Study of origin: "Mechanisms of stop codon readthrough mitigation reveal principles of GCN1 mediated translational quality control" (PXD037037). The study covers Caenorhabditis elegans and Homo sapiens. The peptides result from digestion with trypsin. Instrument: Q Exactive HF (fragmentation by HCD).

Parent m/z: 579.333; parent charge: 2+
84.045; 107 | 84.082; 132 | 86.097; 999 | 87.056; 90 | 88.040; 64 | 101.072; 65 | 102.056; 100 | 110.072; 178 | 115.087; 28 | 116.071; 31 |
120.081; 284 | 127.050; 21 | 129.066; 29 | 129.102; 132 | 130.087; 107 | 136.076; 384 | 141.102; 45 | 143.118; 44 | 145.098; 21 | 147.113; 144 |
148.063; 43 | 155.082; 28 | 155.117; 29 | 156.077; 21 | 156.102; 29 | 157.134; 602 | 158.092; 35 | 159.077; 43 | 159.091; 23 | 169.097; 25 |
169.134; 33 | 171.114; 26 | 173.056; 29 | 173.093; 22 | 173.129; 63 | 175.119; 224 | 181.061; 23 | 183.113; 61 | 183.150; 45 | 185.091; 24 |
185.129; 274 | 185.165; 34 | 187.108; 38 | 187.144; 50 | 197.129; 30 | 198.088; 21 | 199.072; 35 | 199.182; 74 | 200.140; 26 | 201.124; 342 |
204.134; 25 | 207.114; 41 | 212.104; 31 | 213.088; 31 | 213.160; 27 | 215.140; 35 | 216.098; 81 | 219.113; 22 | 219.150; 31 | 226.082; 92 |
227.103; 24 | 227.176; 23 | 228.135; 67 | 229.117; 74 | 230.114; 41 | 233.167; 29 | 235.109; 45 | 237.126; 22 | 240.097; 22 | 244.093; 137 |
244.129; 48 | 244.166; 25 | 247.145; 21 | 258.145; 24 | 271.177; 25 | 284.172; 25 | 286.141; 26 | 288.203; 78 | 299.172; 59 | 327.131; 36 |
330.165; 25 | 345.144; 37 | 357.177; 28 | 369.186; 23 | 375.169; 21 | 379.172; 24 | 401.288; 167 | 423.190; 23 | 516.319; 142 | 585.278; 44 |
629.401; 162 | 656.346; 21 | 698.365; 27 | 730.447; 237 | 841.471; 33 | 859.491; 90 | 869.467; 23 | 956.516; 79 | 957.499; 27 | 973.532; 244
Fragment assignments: 175.12 y1 +R; 288.20 y2 +L; 401.29 y3 +I; 516.32 y4 +D; 629.40 y5 +L; 730.45 y6 +T; 859.49 y7 +E; 973.53 y8 +N; 185.13 b2 +AL; 299.17 b3 +N; 158.09 y1-NH3; 841.47 y7-H2O; 157.13 a2; 271.18 a3; 187.14 TL-CO internal; 197.13 TL-H2O internal; 199.18 IL-CO internal; 200.14 LN-CO internal; 201.12 LD-CO internal; 215.14 TL internal; 216.10 NE-CO internal; 226.08 NE-H2O internal; 227.18 IL internal; 228.14 LN internal; 229.12 LD internal; 244.09 NE internal; 327.13 NET-H2O internal; 330.17 TLD internal; 345.14 NET internal; 357.18 LNE internal; 84.05 E-H2O immonium; 86.10 L/I immonium; 87.06 N immonium; 88.04 D immonium; 102.06 E immonium
ID: ALNETLDILR
Estimated confidence: 99%
Could also be: n/a
Modifications: none; Formula: C50H88N14O17; Monoisotopic mass: 1156.6452 Da; Cleavages seen: 8 of 9; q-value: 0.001; From protein: Kinesin-like protein klp-12 (klp-12, G5EGS3); Protein's organism: Caenorhabditis elegans; Stretches of unproven order: A1-L2